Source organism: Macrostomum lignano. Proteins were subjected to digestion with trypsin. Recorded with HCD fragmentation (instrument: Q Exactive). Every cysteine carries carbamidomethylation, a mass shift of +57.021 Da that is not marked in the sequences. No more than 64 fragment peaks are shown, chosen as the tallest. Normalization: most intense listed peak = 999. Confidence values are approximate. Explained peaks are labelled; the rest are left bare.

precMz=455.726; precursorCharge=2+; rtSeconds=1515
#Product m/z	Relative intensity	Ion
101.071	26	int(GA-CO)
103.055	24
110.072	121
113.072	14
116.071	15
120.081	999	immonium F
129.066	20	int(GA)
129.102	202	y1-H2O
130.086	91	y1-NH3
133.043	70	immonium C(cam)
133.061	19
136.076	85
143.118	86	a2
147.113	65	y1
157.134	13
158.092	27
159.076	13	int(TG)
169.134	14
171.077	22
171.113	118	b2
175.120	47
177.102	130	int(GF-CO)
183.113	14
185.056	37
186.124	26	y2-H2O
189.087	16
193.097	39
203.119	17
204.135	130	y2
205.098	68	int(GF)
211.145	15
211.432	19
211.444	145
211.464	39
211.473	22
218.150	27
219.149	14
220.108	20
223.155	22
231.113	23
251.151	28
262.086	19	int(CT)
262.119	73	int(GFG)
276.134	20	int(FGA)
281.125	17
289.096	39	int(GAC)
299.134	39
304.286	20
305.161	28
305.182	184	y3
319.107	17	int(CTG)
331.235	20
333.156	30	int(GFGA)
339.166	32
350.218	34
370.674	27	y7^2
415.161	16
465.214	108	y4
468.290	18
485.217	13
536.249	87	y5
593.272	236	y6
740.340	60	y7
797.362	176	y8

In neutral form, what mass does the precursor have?
The calculation (m/z − 1.00728) × 2 returns 909.437 Da.

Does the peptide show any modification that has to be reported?
Nope.

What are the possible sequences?
IGFGACTGK (0.99)

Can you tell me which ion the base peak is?
m/z 120.081: immonium F, the immonium ion of phenylalanine.